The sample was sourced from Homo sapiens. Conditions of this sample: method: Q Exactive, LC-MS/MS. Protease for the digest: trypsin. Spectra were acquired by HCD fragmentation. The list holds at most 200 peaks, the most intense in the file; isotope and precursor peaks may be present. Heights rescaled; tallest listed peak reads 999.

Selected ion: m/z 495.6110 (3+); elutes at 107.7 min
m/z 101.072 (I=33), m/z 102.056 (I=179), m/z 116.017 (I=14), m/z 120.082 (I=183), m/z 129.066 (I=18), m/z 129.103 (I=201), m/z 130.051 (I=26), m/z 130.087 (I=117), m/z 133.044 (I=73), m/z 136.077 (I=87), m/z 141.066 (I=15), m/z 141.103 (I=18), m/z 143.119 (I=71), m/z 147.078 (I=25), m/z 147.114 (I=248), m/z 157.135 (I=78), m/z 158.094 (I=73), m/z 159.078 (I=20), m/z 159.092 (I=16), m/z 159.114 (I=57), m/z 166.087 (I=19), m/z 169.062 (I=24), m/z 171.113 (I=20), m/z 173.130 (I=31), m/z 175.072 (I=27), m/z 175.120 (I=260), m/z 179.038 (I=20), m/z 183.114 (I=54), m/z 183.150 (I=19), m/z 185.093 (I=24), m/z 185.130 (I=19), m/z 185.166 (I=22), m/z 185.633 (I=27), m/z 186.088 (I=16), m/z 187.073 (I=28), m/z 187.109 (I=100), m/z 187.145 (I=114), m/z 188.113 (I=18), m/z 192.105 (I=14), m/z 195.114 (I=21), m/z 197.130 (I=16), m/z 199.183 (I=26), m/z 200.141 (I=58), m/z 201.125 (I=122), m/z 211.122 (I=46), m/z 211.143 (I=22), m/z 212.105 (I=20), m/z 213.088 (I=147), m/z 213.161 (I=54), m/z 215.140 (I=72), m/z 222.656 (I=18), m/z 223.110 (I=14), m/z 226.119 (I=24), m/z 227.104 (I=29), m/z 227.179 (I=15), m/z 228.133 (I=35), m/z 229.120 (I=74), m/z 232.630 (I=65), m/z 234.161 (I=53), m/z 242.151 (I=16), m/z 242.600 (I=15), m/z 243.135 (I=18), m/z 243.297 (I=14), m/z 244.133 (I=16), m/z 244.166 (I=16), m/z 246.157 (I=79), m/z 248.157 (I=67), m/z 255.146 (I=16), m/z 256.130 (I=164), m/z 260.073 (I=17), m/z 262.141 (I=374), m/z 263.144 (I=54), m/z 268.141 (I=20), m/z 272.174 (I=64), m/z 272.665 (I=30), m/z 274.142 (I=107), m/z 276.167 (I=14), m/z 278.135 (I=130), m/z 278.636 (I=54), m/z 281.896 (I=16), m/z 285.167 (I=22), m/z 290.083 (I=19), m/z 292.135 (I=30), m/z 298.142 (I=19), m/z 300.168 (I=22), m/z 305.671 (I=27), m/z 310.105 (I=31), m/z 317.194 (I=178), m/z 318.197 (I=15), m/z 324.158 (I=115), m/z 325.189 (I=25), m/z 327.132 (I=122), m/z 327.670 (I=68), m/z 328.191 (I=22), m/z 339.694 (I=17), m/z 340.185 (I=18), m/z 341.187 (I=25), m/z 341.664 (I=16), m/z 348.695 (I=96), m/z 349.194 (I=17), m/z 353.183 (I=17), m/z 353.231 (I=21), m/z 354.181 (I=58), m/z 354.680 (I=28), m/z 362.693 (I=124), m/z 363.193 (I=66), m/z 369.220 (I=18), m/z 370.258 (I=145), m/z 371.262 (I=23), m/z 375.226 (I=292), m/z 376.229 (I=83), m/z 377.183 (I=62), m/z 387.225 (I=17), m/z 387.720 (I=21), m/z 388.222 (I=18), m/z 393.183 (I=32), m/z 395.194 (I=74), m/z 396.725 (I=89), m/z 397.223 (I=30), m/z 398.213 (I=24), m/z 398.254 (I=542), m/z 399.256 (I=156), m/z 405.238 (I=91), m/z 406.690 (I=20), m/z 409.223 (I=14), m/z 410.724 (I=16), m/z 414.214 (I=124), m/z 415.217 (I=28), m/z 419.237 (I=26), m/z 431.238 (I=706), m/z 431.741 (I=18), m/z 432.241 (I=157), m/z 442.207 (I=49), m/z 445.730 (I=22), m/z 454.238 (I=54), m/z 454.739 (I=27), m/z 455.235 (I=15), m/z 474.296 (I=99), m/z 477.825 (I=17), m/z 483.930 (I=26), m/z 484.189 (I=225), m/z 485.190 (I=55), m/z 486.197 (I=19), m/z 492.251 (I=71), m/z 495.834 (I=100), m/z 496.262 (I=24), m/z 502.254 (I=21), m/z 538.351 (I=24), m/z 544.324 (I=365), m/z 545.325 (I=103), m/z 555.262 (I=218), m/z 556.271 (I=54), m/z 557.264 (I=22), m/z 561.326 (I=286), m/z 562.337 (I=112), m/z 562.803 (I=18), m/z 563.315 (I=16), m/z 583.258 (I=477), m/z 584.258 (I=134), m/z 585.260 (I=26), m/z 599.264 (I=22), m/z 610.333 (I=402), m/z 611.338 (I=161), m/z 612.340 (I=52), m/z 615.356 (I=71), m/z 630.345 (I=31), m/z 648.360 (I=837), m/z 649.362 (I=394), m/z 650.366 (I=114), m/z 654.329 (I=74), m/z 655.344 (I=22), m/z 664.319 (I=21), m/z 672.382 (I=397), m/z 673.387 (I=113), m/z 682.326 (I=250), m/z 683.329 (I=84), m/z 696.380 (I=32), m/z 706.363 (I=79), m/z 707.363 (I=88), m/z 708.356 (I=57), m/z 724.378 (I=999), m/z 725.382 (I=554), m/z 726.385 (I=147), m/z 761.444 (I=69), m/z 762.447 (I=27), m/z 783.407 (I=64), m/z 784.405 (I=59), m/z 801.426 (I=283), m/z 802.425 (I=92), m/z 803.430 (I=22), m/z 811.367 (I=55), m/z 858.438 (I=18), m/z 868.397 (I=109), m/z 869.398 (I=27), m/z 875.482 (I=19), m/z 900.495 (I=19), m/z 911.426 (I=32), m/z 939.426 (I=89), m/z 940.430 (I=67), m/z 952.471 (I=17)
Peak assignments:
147.114: y1 +K
262.141: y2 +N(deam)
375.226: y3 +L
474.296: y4 +V
561.326: y5 +S
648.360: y6 +S
761.444: y7 +I
875.482: y8 +N
285.167: b3 +ARG
398.254: b4 +L
248.157: b5^2+ +P
610.333: b6 +D
305.671: b6^2+
724.378: b7 +N
362.693: b7^2+
419.237: b8^2+ +I
129.103: y1-18
130.087: y1-17
244.133: y2-18
630.345: y6-18
211.122: b2-17
268.141: b3-17
706.363: b7-18
354.181: b7-17^2+
410.724: b8-17^2+
454.238: b9-17^2+
370.258: a4
696.380: a7
256.130: int SSV-18
274.142: int SSV
327.132: int PDN
328.191: int VLN(deam)
387.225: int ISSV
263.144: y2 iso1
354.680: b7-17^2+ iso1
363.193: b7^2+ iso1
371.262: a4 iso1
376.229: y3 iso1
399.256: b4 iso1
454.739: b9-17^2+ iso1
611.338: b6 iso1
612.340: b6 iso2
649.362: y6 iso1
650.366: y6 iso2
725.382: b7 iso1
726.385: b7 iso2
762.447: y7 iso1
Likeliest peptide: ARGLPDNISSVLN(deam)K
Assignment confidence: almost certain
Mods: deamidation on N13; Calculated mass: 1483.7995 Da; Precursor error: +7.9 ppm; Bonds covered: 11 of 13; Observed mass: 1483.811 Da; Residues whose order the peaks leave open: A1-G3